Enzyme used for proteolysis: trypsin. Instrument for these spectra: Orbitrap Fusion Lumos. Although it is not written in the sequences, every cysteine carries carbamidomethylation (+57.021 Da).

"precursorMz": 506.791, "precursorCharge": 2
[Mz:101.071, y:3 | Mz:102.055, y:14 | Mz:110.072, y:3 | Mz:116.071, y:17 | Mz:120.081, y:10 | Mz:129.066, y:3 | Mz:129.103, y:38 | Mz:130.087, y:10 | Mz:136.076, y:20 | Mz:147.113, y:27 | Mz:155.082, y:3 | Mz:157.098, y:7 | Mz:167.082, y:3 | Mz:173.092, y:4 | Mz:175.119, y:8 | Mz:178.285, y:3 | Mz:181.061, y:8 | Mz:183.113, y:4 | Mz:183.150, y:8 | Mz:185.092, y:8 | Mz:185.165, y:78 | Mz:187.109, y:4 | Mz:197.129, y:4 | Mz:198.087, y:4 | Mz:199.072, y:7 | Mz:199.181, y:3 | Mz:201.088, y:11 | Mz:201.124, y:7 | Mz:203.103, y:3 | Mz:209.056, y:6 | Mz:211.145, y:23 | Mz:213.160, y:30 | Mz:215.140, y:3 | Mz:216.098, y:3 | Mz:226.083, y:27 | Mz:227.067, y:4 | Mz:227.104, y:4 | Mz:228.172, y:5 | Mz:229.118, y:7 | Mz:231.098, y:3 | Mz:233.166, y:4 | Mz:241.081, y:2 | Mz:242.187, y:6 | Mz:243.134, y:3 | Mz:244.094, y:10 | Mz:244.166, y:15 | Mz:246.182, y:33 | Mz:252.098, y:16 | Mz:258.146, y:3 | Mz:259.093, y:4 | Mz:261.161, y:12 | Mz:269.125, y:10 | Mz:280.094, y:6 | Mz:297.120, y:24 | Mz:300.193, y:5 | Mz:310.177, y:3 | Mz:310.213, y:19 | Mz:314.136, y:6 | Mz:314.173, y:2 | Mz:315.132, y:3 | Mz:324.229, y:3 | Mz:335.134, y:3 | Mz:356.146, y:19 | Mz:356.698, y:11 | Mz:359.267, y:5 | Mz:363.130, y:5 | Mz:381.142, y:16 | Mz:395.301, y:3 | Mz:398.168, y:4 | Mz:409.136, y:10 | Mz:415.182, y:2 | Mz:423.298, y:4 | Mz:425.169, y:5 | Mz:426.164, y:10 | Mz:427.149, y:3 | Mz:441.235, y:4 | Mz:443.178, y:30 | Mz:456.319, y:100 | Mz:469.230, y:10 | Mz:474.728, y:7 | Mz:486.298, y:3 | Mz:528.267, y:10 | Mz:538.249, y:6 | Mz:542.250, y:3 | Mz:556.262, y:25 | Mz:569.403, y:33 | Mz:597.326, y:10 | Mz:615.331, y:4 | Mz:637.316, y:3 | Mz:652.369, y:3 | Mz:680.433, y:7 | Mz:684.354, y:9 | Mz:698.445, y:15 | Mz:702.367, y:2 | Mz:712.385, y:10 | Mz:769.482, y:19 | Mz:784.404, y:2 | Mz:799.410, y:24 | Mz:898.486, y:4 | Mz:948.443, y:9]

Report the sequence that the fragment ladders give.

The neutral mass of the precursor (m/z 506.791, 2+) is 1011.567 Da.

Here is the y series, read from the C-terminus and starting from water plus a proton (19.018):
y1 147.113: +128.095 = K
y2 246.182: +99.069 = V
y3 359.267: +113.085 = L/I
y4 456.319: +97.052 = P
y5 569.403: +113.084 = L/I
y6 698.445: +129.042 = E
y7 769.482: +71.037 = A
MH+ exceeds the last y ion by 243.09, corresponding to maybe D + Q, or E + N, or G + W; order not shown

b series, read from the N-terminus, starting from a proton (1.007):
b2 244.094: +243.087 = maybe D + Q, or E + N, or G + W; order not shown
b3 315.132: +71.038 = A

The steps fix [243.087 Da]AELPLVK, where a mass stands for residues that they leave open. L = Leu or Ile.

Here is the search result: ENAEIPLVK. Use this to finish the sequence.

EN accounts for the 243.087 gap (calc. 243.086).
Whole peptide: calculated 1011.560 Da, measured 1011.567.

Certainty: very high
Matched peaks: 102.055 is a1, 129.103 is y1-H2O, 130.087 is y1-NH3, 147.113 is y1, 216.098 is a2, 226.083 is b2-H2O, 227.067 is b2-NH3, 228.172 is y2-H2O, 244.094 is b2, 246.182 is y2, 297.120 is b3-H2O, 310.213 is PLV internal, 314.173 is AEI internal, 315.132 is b3, 324.229 is IPL internal, 359.267 is y3, 423.298 is IPLV internal, 426.164 is b4-H2O, 427.149 is b4-NH3, 456.319 is y4, 569.403 is y5, 680.433 is y6-H2O, 698.445 is y6, 769.482 is y7